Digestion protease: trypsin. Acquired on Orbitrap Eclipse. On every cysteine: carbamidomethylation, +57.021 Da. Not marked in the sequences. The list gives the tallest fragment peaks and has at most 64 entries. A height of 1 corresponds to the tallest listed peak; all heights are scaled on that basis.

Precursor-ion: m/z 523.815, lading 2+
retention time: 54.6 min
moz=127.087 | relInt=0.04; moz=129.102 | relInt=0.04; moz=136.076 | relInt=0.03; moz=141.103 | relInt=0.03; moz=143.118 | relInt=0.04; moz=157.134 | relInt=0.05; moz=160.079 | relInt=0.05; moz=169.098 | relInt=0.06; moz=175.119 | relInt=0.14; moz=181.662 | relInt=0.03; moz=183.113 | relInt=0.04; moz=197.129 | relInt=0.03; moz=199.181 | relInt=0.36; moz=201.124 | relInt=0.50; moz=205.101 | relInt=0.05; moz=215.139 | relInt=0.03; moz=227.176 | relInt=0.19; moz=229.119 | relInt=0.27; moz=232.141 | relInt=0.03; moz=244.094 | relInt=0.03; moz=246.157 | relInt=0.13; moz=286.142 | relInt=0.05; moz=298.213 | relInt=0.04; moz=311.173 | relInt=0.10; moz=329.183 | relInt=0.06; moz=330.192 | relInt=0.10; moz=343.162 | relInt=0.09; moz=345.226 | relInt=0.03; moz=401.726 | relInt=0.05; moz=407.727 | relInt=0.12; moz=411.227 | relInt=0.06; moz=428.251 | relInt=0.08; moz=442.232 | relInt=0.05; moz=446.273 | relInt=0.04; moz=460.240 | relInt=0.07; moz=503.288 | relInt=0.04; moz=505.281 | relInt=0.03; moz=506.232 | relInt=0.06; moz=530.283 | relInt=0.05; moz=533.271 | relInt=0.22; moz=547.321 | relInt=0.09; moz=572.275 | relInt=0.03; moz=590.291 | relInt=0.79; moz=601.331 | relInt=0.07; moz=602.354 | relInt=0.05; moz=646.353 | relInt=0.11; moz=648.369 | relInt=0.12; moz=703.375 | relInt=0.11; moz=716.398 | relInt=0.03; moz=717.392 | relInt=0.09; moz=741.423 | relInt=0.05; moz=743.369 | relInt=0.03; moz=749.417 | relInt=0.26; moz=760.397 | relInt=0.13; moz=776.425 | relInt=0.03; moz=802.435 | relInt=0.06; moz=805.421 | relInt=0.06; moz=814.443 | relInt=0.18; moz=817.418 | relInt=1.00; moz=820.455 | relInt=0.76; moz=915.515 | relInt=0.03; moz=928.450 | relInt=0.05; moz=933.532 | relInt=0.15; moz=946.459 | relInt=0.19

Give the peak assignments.
y1 +R 175.119 | y2 +G 232.141 | y3 +L 345.226 | y4 +T 446.273 | y5 +T 547.321 | y6 +T 648.369 | y7 +T 749.417 | y8 +A 820.455 | y9 +L 933.532 | b2 +IL 227.176 | b3 +A 298.213 | y8-H2O^2 401.726 | a2 199.181

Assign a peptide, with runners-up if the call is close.
ILATTTTLGR
Chance of being right: 99%